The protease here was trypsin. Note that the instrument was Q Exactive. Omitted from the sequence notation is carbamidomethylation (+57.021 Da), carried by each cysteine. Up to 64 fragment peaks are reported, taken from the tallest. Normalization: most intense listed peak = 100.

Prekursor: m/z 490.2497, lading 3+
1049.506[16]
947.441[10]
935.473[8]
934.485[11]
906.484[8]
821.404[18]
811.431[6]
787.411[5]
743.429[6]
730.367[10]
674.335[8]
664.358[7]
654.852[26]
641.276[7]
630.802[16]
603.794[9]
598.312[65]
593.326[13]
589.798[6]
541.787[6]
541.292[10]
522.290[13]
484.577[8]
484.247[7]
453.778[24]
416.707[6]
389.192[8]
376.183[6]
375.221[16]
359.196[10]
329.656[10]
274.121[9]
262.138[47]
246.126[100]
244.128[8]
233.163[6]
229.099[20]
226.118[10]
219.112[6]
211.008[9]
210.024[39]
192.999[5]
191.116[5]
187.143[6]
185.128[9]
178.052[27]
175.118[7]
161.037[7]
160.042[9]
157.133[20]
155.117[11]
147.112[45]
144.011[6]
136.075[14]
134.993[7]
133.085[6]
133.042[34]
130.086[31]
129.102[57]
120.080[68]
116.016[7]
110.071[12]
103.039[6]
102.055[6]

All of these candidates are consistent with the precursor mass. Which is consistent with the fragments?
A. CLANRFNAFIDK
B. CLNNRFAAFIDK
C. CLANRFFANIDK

Select B (CLNNRFAAFIDK). Count the b and y ions that match: 9 for A, 13 for B and 6 for C.

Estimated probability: 0.99
Fragment ions: 120.080 is imm F | 129.102 is y1-H2O | 130.086 is y1-NH3 | 133.042 is a1 | 147.112 is y1 | 191.116 is internal-FA-CO | 219.112 is internal-FA | 244.128 is y2-H2O | 246.126 is a2 | 262.138 is y2 | 274.121 is b2 | 329.656 is b5(2+) | 375.221 is y3 | 376.183 is internal-FID | 484.247 is p-H2O(3+) | 484.577 is p-NH3(3+) | 522.290 is y4 | 541.292 is y9(2+) | 589.798 is y10-NH3(2+) | 593.326 is y5 | 598.312 is y10(2+) | 641.276 is b5-NH3 | 654.852 is y11(2+) | 664.358 is y6 | 811.431 is y7 | 947.441 is b8